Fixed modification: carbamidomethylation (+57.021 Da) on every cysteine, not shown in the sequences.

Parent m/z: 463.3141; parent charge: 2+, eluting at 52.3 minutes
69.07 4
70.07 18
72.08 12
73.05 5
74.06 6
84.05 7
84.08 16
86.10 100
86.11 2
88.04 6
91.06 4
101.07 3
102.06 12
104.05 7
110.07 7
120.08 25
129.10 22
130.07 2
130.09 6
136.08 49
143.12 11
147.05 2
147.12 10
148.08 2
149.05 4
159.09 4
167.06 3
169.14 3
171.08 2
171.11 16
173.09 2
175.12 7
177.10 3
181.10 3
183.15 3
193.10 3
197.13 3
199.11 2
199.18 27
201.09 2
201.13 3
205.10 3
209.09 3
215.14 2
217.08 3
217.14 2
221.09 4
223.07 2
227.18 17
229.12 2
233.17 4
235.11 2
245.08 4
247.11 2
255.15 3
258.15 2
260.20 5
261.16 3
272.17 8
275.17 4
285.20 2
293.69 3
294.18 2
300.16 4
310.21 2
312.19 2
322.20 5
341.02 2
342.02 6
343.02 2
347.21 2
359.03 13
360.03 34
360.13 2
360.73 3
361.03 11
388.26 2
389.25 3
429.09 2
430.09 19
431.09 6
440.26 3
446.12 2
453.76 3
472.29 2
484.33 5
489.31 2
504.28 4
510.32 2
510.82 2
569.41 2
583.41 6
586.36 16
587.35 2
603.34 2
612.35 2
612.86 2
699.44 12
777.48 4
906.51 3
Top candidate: LILPTIQK
Posterior probability: 90%
PTMs: none
Error: +13.9 ppm
Explained intensity: 38%
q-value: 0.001
Source protein: Stalled ribosome sensor GCN1 (GCN1, Q92616)
Residues: 261-268
Protein's organism: Homo sapiens
Measured neutral mass: 924.614 Da
Order taken from the database: none
Peaks accounted for: 147.12 -> y(1); 275.17 -> y(2); 388.26 -> y(3); 489.31 -> y(4); 586.36 -> y(5); 293.69 -> y(5)^2+; 227.18 -> b(2); 129.10 -> y(1)-18; 130.09 -> y(1)-17; 258.15 -> y(2)-17; 199.18 -> a(2); 294.18 -> internal LPT-18; 312.19 -> internal LPT; 70.07 -> imm(P); 74.06 -> imm(T); 84.05 -> imm(Q-17); 84.08 -> imm(K-17); 86.10 -> imm(L/I); 101.07 -> imm(Q)

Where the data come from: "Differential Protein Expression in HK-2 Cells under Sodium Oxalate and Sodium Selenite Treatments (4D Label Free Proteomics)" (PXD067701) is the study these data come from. The analysed material came from Homo sapiens. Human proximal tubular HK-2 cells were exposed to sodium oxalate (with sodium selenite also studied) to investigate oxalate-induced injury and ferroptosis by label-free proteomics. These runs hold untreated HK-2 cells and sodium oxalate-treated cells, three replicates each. Sample details: strain: HK-2; material: cells. Digested with trypsin. The fragmentation method was HCD, and the measurements were made on Q Exactive.